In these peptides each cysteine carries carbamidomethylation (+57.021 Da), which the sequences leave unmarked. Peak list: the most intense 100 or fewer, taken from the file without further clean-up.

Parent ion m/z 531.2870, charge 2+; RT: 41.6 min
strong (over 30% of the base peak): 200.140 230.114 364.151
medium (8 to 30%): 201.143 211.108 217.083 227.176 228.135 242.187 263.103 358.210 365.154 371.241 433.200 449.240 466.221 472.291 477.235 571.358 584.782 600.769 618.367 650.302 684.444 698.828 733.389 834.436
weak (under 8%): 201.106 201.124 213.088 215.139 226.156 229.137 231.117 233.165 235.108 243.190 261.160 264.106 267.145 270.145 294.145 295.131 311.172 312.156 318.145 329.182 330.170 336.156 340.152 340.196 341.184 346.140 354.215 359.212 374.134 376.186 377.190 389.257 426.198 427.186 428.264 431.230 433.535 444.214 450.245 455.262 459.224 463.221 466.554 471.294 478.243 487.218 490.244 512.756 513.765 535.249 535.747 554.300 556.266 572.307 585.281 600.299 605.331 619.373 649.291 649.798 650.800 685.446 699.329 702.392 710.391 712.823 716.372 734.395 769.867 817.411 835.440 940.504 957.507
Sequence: NLTDFLKPN - confident
Mods: none | Elemental formula: C48H76N12O15 | Theoretical neutral mass: 1060.5553 Da | Error: +3.9 ppm | Backbone bonds with an ion: 6 of 8 | Specificity: one end was not made by the enzyme | Residues the ladder does not order: N1-L2, P8-N9
Ion assignments: 200.140 -> a2; 201.143 -> a2 M+1; 211.108 -> b2-NH3; 213.088 -> y2-NH3; 228.135 -> b2; 229.137 -> b2 M+1; 230.114 -> y2; 231.117 -> y2 M+1; 311.172 -> b3-H2O; 312.156 -> b3-NH3; 329.182 -> b3; 330.170 -> int. LTD; 341.184 -> y3-NH3; 346.140 -> int. TDF-H2O; 358.210 -> y3; 359.212 -> y3 M+1; 364.151 -> int. TDF; 365.154 -> int. TDF M+1; 376.186 -> int. DFL; 377.190 -> int. DFL M+1; 389.257 -> int. FLK; 426.198 -> b4-H2O; 427.186 -> b4-NH3; 444.214 -> b4; 471.294 -> y4; 477.235 -> int. LTDF; 478.243 -> int. LTDF M+1; 618.367 -> y5; 619.373 -> y5 M+1; 716.372 -> y6-NH3; 733.389 -> y6; 734.395 -> y6 M+1; 817.411 -> y7-NH3; 834.436 -> y7; 835.440 -> y7 M+1

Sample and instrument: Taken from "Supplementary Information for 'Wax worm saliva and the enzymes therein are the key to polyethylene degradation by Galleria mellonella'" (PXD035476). Taxonomy: Galleria mellonella. The sample: material: saliva; time: larva; medium: beeswax. Proteins were subjected to digestion with trypsin. Which instrument? Q Exactive HF.